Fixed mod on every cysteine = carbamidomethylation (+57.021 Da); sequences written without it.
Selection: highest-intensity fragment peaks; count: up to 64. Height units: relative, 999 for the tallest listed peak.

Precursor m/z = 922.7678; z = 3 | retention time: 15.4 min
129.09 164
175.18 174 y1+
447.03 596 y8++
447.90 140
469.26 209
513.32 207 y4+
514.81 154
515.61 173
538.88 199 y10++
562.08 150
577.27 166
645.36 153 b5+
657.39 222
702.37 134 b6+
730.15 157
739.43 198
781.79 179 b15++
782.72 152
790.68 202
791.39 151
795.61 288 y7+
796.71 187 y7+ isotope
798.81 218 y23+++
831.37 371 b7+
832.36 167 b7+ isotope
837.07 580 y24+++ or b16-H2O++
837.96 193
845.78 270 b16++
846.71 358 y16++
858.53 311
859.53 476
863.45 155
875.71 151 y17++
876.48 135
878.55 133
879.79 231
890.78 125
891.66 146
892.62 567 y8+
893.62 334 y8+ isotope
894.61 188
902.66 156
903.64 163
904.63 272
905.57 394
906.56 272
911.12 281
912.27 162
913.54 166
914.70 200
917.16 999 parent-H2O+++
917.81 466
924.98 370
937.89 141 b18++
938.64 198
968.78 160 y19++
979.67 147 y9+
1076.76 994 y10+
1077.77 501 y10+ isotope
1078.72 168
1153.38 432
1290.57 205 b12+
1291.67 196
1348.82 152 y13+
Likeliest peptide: EEDRDGEGEGSEKGSQPSPPGKPLQR
Est. probability: 99%
Modified residues: none
Formula: C112H180N36O46
Calculated mass: 2765.2852 Da
Precursor error: -1.3 ppm
Cleavages seen: 15 of 25
Protein match: Uncharacterized protein (TGRH88_068970, A0A7J6K1N3)
Residues: 82-107
Protein's organism: Toxoplasma gondii
Order taken from the database: E1-D3, R4-D5, G8-E9, S11-E12, G14-S15, P20-K22, P23-Q25

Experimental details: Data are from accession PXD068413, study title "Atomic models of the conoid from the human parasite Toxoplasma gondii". The sample was sourced from Toxoplasma gondii. Proteolysis: trypsin. Acquisition was done on Orbitrap Eclipse. Fragment m/z values are accurate only to about 0.5.